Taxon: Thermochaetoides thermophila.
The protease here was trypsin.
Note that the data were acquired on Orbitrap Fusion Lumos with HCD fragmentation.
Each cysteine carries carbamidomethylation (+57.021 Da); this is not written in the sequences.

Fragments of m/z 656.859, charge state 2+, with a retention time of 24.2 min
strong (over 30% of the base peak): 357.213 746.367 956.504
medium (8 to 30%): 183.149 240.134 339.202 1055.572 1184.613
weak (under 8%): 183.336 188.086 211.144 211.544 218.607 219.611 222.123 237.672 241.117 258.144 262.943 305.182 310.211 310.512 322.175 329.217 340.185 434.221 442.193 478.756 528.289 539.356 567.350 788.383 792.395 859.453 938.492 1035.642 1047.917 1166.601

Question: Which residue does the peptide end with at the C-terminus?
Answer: Lysine, K.

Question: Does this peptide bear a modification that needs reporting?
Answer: No, there is none to report.

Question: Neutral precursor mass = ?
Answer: Using (m/z − 1.00728) × 2, the mass is 1311.703 Da.

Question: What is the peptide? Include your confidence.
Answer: KEVPLPSQEGTK, 99%

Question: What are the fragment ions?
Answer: 305.182: y3; 434.221: y4; 746.367: y7; 859.453: y8; 956.504: y9; 478.756: y9²⁺; 1055.572: y10; 528.289: y10²⁺; 1184.613: y11; 258.144: b2; 357.213: b3; 567.350: b5; 1166.601: b11; 938.492: y9-H2O; 240.134: b2-H2O; 241.117: b2-NH3; 339.202: b3-H2O; 340.185: b3-NH3; 329.217: a3; 539.356: a5; 183.149: int PL-CO; 211.144: int PL; 310.211: int VPL; 442.193: int PSQE